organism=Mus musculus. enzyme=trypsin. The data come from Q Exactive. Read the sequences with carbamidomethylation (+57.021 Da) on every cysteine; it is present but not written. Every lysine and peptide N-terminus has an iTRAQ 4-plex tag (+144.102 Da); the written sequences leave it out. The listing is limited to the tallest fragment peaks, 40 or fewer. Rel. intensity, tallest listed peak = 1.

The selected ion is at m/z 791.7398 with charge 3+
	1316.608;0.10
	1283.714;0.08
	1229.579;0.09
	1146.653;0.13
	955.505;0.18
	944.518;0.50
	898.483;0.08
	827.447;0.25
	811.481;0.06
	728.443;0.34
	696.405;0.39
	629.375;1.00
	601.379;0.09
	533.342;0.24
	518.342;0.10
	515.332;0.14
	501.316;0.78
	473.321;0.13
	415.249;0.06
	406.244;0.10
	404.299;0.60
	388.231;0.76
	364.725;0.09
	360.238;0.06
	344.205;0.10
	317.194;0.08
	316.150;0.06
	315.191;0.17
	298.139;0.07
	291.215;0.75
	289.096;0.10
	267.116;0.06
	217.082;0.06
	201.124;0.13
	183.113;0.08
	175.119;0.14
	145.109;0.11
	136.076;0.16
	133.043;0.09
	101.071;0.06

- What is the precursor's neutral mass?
  The neutral mass is 2372.198 Da, from (m/z − 1.00728) × 3.

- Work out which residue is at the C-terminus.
  Lysine, symbol K.

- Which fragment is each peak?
  291.215 y_1, 404.299 y_2, 533.342 y_3, 696.405 y_4, 827.447 y_5, 898.483 y_6, 955.505 y_7, 1229.579 y_10, 1316.608 y_11, 317.194 b_2, 388.231 b_3, 501.316 b_4, 629.375 b_5, 728.443 b_6, 944.518 b_8, 515.332 y_3-H2O, 811.481 b_7-H2O, 360.238 a_3, 473.321 a_4, 601.379 a_5, 183.113 VT-H2O internal, 201.124 VT internal, 217.082 TD internal, 289.096 CGA internal, 298.139 VTD-H2O internal, 316.150 VTD internal, 101.071 imm. Q, 133.043 imm. C(cam), 136.076 imm. Y, 145.109 intact tag

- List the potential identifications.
  1. ATAIQVTDISGGCGAMYEIK - 0.99

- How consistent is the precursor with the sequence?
  Calculated m/z: 791.7393; error: +0.7 ppm.

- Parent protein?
  BolA-like protein 3 (Bola3, Q8CEI1), residues 50 to 69.

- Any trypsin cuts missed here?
  None were missed.